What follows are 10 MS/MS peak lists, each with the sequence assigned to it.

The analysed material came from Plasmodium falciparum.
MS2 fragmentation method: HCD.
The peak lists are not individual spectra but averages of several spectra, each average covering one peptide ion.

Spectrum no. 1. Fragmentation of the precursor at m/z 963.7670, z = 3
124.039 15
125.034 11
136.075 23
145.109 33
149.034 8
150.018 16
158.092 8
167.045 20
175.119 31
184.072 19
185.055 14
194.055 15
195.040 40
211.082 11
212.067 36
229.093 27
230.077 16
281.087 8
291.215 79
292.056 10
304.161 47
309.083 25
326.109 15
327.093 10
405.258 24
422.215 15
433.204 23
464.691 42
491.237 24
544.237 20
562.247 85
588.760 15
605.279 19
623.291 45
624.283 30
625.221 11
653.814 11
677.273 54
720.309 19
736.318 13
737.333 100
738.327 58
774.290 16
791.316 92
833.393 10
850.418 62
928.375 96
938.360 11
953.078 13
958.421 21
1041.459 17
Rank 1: (itraq4)-YNSNNINNNINSNNNIHNDEEER
ID confidence: very strong
Stretches of unproven order: Y1-N2, S3-N4, N7-N15
Peak identities: imm(Y) (136.075) | cleaved tag (145.109) | y1-NH3 (158.092) | y1 (175.119) | internal-NN (229.093) | internal-ND (230.077) | y2 (304.161) | b2 (422.215) | y3 (433.204) | y7 2+ (464.691) | b3-H2O (491.237) | y4-H2O (544.237) | y4 (562.247) | b4-H2O (605.279) | b4 (623.291) | b4 M+1 (624.283) | y5 (677.273) | b5-NH3 (720.309) | b5 (737.333) | b5 M+1 (738.327) | y6-NH3 (774.290) | y6 (791.316) | b6-NH3 (833.393) | b6 (850.418) | y7 (928.375) | y8 (1041.459)

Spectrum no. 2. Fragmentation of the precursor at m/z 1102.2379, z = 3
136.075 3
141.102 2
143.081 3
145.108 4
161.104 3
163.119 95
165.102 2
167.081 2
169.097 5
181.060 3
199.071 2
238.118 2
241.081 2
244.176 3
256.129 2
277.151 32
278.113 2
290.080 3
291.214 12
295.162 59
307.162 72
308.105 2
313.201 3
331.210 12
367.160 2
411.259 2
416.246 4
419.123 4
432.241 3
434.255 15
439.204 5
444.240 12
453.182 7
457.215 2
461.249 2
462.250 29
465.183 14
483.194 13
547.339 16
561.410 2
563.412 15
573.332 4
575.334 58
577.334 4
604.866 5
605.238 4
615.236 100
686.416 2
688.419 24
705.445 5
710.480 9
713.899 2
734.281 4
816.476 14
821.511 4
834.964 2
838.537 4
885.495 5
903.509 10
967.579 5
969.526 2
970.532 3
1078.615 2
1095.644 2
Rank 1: (itraq4)-VSMILQSPAFC(cam)EELESMIQEQFK(itraq4)K(itraq4)
ID confidence: very strong
Stretches of unproven order: P8-E13, L14-E15, S16-M17
Peak identities: cleaved tag (145.108) | internal-SPA-H2O (238.118) | b1 (244.176) | internal-SPA (256.129) | y1 (291.214) | b2-H2O (313.201) | b2 (331.210) | y4-NH3 2+ (411.259) | internal-C(cam)EE (419.123) | a3 (434.255) | b3-H2O (444.240) | b3 (462.250) | a4 (547.339) | y2 (563.412) | b4 (575.334) | y7 2+ (604.866) | internal-PAFC(cam)E (605.238) | b5 (688.419) | y3 (710.480) | y9 2+ (713.899) | internal-PAFC(cam)EE (734.281) | b6 (816.476) | y4-NH3 (821.511) | y11 2+ (834.964) | y4 (838.537) | b7-H2O (885.495) | b7 (903.509) | y5 (967.579) | y6-NH3 (1078.615) | y6 (1095.644)

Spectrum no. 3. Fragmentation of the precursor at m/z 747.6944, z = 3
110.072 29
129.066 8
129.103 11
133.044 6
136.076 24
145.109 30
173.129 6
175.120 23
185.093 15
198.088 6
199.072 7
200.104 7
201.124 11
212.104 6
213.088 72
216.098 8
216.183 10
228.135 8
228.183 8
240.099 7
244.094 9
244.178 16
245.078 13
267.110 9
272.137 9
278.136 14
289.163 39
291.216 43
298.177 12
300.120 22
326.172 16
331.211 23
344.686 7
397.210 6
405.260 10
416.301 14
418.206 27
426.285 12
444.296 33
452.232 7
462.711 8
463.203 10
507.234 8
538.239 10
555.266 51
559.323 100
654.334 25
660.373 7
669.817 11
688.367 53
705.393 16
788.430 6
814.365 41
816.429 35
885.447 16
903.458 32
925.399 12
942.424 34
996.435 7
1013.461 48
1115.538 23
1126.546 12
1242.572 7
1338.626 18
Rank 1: (itraq4)-VSIDEQSPDIAQC(cam)VHENR
ID confidence: very strong
Stretches of unproven order: P8-D9
Peak identities: imm(H) (110.072) | imm(C(cam)) (133.044) | cleaved tag (145.109) | internal-SI-CO (173.129) | y1 (175.120) | internal-SP (185.093) | internal-QS-H2O (198.088) | internal-AQ (200.104) | internal-SI (201.124) | internal-PD (213.088) | internal-QS (216.098) | a1 (216.183) | internal-EN (244.094) | b1 (244.178) | internal-DE (245.078) | internal-HE (267.110) | y2-NH3 (272.137) | y4 2+ (278.136) | y2 (289.163) | internal-SPD (300.120) | internal-PDI (326.172) | b2 (331.211) | internal-PDIA (397.210) | a3 (416.301) | y3 (418.206) | b3-H2O (426.285) | b3 (444.296) | y7-H2O 2+ (462.711) | y7-NH3 2+ (463.203) | y8 2+ (507.234) | y4-NH3 (538.239) | y4 (555.266) | b4 (559.323) | y5 (654.334) | a5 (660.373) | y11 2+ (669.817) | b5 (688.367) | a6 (788.430) | y6 (814.365) | b6 (816.429) | b7-H2O (885.447) | b7 (903.458) | y7-NH3 (925.399) | y7 (942.424) | y8-NH3 (996.435) | y8 (1013.461) | b9 (1115.538) | y9 (1126.546) | y11 (1338.626)

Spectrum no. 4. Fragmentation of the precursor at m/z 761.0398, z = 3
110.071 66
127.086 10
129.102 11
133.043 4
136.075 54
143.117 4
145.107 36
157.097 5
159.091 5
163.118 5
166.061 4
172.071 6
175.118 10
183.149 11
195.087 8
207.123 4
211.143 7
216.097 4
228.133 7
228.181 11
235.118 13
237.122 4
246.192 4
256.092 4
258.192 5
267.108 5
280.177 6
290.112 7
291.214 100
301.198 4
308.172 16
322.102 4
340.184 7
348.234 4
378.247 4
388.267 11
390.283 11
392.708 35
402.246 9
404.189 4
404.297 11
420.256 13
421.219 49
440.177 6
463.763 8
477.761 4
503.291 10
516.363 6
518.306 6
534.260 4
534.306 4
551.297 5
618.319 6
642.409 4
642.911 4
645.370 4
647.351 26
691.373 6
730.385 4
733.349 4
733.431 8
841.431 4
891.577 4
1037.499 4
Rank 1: (itraq4)-YPIEHGIITNW(ox)DDM(ox)EK(itraq4)
ID confidence: very strong
Stretches of unproven order: P2-I3, T9-M14
Peak identities: imm(H) (110.071) | imm(Y) (136.075) | cleaved tag (145.107) | imm(W) (159.091) | internal-PI-CO (183.149) | internal-HG (195.087) | internal-PI (211.143) | internal-TN (216.097) | internal-EH (267.108) | a1 (280.177) | y1 (291.214) | b1 (308.172) | internal-PIE (340.184) | b5 2+ (392.708) | y2-H2O (402.246) | y2 (420.256) | b6 2+ (421.219) | b7 2+ (477.761) | y3-CH4SO (503.291) | b3 (518.306) | internal-PIEHG (534.260) | b8 2+ (534.306) | y4-CH4SO (618.319) | b4 (647.351) | y5-CH4SO (733.349) | b6 (841.431)

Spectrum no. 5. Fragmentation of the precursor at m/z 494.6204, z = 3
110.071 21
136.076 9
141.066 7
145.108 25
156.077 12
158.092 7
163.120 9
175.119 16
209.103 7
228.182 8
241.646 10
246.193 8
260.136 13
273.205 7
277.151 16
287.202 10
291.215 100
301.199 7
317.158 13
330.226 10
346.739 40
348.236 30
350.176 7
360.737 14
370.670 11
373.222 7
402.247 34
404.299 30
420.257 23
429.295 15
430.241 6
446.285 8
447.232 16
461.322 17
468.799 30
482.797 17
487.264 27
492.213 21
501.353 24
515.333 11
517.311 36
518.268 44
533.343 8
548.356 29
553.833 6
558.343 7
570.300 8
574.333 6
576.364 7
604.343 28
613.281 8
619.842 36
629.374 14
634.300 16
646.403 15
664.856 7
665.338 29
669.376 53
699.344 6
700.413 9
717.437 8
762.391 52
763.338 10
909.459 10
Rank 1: (itraq4)-VGK(itraq4)FPFAANSR
ID confidence: very strong
Stretches of unproven order: N9-S10
Peak identities: cleaved tag (145.108) | y1-NH3 (158.092) | y1 (175.119) | a2 (273.205) | b3 2+ (287.202) | b2 (301.199) | b4 2+ (360.737) | y4 (447.232) | b6 2+ (482.797) | y5 (518.268) | b8 2+ (553.833) | y10 2+ (619.842) | y6 (665.338) | y7 (762.391) | y8 (909.459)

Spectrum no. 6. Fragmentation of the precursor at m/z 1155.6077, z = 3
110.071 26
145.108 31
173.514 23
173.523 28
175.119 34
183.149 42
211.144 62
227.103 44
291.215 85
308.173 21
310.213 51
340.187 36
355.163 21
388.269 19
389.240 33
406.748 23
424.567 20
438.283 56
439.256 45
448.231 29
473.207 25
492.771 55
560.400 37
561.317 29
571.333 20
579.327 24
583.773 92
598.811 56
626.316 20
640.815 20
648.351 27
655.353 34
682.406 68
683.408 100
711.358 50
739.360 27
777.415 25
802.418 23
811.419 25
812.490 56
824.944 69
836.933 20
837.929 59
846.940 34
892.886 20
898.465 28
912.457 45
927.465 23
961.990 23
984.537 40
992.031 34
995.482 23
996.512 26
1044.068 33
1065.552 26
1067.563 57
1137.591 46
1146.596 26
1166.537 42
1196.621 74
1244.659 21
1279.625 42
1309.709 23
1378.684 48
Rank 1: (itraq4)-YASIC(cam)QQNGIVPIVEPEILPDGDHDLK(itraq4)R
ID confidence: very strong
Stretches of unproven order: A2-I4, N8-G9, P12-E15, P16-I18, P20-D21, G22-D23, H24-D25, L26-K27
Peak identities: imm(H) (110.071) | cleaved tag (145.108) | y1 (175.119) | b1 (308.173) | internal-IVP (310.213) | internal-PEI (340.187) | y5 2+ (406.748) | internal-PIVE (439.256) | b3-H2O (448.231) | y7 2+ (492.771) | y3 (560.400) | b4-H2O (561.317) | b4 (579.327) | y9 2+ (598.811) | y10 2+ (655.353) | a5 (711.358) | b5 (739.360) | y5 (812.490) | y13 2+ (824.944) | y7 (984.537) | b7 (995.482) | y17 2+ (1044.068) | b9 (1166.537) | y9 (1196.621) | b10 (1279.625) | y10 (1309.709) | b11 (1378.684)

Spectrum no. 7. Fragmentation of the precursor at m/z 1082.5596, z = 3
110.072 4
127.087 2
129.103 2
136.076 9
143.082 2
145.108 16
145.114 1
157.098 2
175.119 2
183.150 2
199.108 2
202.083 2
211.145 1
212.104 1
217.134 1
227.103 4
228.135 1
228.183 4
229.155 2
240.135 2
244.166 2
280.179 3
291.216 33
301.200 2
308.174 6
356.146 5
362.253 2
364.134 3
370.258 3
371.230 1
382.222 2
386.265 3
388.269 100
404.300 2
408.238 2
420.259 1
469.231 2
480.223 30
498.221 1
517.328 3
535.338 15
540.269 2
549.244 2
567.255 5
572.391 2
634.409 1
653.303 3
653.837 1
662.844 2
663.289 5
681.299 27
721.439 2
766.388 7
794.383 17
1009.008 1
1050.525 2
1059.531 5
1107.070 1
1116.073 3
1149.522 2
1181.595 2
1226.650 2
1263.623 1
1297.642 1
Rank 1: (itraq4)-YGDSNLPEEIAIRPTSETIMYSVFPK(itraq4)
ID confidence: very strong
Stretches of unproven order: G2-D3, P7-E9, I10-E17
Peak identities: imm(Y) (136.076) | cleaved tag (145.108) | internal-LP-CO (183.150) | internal-PT (199.108) | internal-SN (202.083) | internal-LP (211.145) | internal-PE (227.103) | internal-NL (228.135) | a1 (280.179) | y1 (291.216) | b1 (308.174) | internal-PEE (356.146) | y2-H2O (370.258) | y2 (388.269) | internal-LPEE (469.231) | b3 (480.223) | y3-H2O (517.328) | y3 (535.338) | internal-PEEIA (540.269) | b4-H2O (549.244) | b4 (567.255) | y4 (634.409) | a5 (653.303) | b5-H2O (663.289) | b5 (681.299) | y5 (721.439) | a6 (766.388) | b6 (794.383) | b17 2+ (1009.008) | b18-H2O 2+ (1050.525) | b18 2+ (1059.531) | b19-H2O 2+ (1107.070) | b19 2+ (1116.073) | b9 (1149.522) | b20 2+ (1181.595) | y20 2+ (1226.650) | b22-H2O 2+ (1297.642)

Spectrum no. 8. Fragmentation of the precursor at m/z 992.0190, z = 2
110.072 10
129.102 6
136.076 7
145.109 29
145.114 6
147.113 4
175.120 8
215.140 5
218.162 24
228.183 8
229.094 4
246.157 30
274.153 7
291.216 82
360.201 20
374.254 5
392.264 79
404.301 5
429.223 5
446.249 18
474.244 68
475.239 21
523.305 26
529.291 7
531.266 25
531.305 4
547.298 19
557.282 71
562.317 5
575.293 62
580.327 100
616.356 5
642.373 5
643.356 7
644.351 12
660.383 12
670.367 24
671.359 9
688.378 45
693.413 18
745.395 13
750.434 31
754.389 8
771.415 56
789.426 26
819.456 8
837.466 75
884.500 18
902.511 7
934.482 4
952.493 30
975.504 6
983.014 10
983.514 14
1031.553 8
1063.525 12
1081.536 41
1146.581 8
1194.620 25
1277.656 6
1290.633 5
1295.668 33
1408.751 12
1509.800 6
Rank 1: (itraq4)-TNNTLTIEDSGIGMTK(itraq4)
ID confidence: very strong
Stretches of unproven order: none
Peak identities: cleaved tag (145.109) | internal-TL (215.140) | a1 (218.162) | internal-NN (229.094) | b1 (246.157) | y1 (291.216) | b2 (360.201) | y2-H2O (374.254) | y2 (392.264) | a3 (446.249) | b3 (474.244) | b3 M+1 (475.239) | y3 (523.305) | a4 (547.298) | b4-H2O (557.282) | y4-H2O (562.317) | b4 (575.293) | y4 (580.327) | a5 (660.383) | b5-H2O (670.367) | b5-H2O M+1 (671.359) | b5 (688.378) | y5 (693.413) | y6 (750.434) | b6-H2O (771.415) | b6 (789.426) | y7-H2O (819.456) | y7 (837.466) | b7-H2O (884.500) | b7 (902.511) | y8-H2O (934.482) | y8 (952.493) | parent-H2O 2+ (983.014) | parent-NH3 2+ (983.514) | b8 (1031.553) | y9-H2O (1063.525) | y9 (1081.536) | b9 (1146.581) | y10 (1194.620) | y11-H2O (1277.656) | b11 (1290.633) | y11 (1295.668) | y12 (1408.751) | y13 (1509.800)

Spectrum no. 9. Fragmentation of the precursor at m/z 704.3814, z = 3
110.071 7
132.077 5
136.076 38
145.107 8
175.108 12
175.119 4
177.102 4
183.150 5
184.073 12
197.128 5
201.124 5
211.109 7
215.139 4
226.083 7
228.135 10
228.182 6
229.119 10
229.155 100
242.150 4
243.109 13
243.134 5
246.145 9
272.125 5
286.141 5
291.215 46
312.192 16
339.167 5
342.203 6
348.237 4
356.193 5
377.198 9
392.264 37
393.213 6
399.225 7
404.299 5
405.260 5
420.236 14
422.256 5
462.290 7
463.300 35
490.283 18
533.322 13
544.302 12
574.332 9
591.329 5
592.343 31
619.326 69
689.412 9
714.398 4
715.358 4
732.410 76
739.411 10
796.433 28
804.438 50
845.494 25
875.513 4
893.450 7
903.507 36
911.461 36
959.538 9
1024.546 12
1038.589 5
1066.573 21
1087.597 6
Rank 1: (itraq4)-TMLELLNQLDGFEATK(itraq4)
ID confidence: very strong
Stretches of unproven order: T1-M2
Peak identities: cleaved tag (145.107) | internal-LD-CO (201.124) | internal-LE-CO (215.139) | internal-LN (228.135) | internal-LD (229.119) | internal-QL (242.150) | internal-NQ (243.109) | internal-LE (243.134) | internal-LDG (286.141) | y1 (291.215) | internal-LNQ (356.193) | b2 (377.198) | y2 (392.264) | a3 (462.290) | y3 (463.300) | b3 (490.283) | y4-H2O (574.332) | a4 (591.329) | y4 (592.343) | b4 (619.326) | b5-H2O (714.398) | b5 (732.410) | y5 (739.411) | y6 (796.433) | b6 (845.494) | y7-H2O (893.450) | y7 (911.461) | b7 (959.538) | y8 (1024.546) | b8 (1087.597)

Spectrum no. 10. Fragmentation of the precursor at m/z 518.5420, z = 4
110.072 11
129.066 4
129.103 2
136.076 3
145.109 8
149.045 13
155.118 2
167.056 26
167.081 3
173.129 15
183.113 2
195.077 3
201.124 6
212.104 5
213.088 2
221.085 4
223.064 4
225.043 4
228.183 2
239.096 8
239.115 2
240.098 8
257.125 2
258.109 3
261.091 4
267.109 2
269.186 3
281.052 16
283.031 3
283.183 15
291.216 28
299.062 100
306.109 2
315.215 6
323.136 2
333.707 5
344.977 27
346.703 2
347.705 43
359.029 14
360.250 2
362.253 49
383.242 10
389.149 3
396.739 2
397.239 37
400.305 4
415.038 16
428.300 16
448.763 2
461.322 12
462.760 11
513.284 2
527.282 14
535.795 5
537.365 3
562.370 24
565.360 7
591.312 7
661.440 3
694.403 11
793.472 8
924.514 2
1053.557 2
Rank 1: (itraq4)-VAIHEVMEQQTVTVAK(itraq4)
ID confidence: very strong
Stretches of unproven order: V1-A2, Q10-T11
Peak identities: imm(H) (110.072) | cleaved tag (145.109) | internal-TV-CO (173.129) | internal-TV-H2O (183.113) | internal-TV (201.124) | internal-HE-CO (239.115) | internal-EQ-H2O (240.098) | internal-QQ (257.125) | internal-EQ (258.109) | internal-ME (261.091) | internal-HE (267.109) | b4 2+ (283.183) | y1 (291.216) | b2 (315.215) | b5 2+ (347.705) | y2 (362.253) | internal-MEQ (389.149) | b6 2+ (397.239) | a3 (400.305) | b3 (428.300) | y3 (461.322) | b7 2+ (462.760) | b8 2+ (527.282) | a4 (537.365) | y4 (562.370) | b4 (565.360) | b9 2+ (591.312) | y5 (661.440) | b5 (694.403) | b6 (793.472) | b7 (924.514) | b8 (1053.557)